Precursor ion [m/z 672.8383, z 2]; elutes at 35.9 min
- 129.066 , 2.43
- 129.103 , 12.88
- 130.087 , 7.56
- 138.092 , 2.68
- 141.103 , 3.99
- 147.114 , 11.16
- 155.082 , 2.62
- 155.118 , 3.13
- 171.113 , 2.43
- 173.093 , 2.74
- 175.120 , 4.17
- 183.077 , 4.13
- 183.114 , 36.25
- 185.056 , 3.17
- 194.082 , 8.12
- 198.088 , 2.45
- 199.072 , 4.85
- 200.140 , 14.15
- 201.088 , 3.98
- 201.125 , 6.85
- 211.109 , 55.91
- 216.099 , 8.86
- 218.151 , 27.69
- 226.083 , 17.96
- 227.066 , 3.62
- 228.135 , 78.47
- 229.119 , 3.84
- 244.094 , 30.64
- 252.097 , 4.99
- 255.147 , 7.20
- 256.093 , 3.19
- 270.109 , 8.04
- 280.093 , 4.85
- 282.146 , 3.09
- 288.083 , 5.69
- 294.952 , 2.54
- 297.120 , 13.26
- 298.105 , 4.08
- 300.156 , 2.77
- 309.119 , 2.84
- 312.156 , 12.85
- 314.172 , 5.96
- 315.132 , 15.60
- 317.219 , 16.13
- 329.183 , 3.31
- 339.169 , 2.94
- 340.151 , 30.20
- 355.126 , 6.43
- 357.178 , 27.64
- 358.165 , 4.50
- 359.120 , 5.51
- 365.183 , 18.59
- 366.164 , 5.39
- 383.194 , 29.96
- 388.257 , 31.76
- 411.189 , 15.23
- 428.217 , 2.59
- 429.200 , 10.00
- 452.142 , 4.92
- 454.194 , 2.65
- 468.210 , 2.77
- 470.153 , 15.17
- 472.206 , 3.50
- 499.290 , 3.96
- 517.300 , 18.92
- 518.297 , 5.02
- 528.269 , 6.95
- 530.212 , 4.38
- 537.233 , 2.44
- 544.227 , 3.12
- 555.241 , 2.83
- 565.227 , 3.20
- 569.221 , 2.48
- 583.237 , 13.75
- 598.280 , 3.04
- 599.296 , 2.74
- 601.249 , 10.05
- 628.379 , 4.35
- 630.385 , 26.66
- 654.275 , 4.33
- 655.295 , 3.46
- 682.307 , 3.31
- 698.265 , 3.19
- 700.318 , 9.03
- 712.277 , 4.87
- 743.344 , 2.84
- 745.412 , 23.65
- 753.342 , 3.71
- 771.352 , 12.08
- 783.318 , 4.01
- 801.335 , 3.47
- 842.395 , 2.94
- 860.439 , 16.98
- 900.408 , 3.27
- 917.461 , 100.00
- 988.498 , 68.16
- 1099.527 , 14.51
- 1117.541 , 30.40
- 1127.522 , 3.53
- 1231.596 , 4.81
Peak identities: 147.114 (y(1) +K), 218.151 (y(2) +A), 317.219 (y(3) +V), 388.257 (y(4) +A), 517.300 (y(5) +E), 630.385 (y(6) +L), 745.412 (y(7) +D), 860.439 (y(8) +D), 917.461 (y(9) +G), 988.498 (y(10) +A), 1117.541 (y(11) +E), 228.135 (b(2) +LN), 357.178 (b(3) +E), 428.217 (b(4) +A), 1127.522 (b(11)), 129.103 (y(1)-H2O), 130.087 (y(1)-NH3), 201.125 (y(2)-NH3), 499.290 (y(5)-H2O), 1099.527 (y(11)-H2O), 211.109 (b(2)-NH3), 339.169 (b(3)-H2O), 340.151 (b(3)-NH3), 411.189 (b(4)-NH3), 468.210 (b(5)-NH3), 583.237 (b(6)-NH3), 698.265 (b(7)-NH3), 200.140 (a(2)), 329.183 (a(3)), 129.066 (int AG), 171.113 (int AV), 173.093 (int EA-CO), 183.077 (int EA-H2O), 201.088 (int EA), 216.099 (int NE-CO), 226.083 (int NE-H2O), 229.119 (int DL), 244.094 (int NE), 282.146 (int EAV-H2O), 288.083 (int GDD), 297.120 (int NEA-H2O), 300.156 (int EAV), 314.172 (int LEA), 315.132 (int NEA), 358.165 (int DLE), 359.120 (int AGDD), 429.200 (int DLEA)
Possible identities: {"LNEAGDDLEAVAK": "near certain, 99%"}
Mass error: +3.8 ppm | Share of listed intensity explained: 71% | Bond coverage: 11 of 12 | Protein: eIF5-mimic protein 1 (BZW2, Q9Y6E2) | Protein positions: 38-50 | Neutral mass: 1343.662 Da | Order taken from the database: L1-N2

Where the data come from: Sample: Homo sapiens. Fragmented using HCD.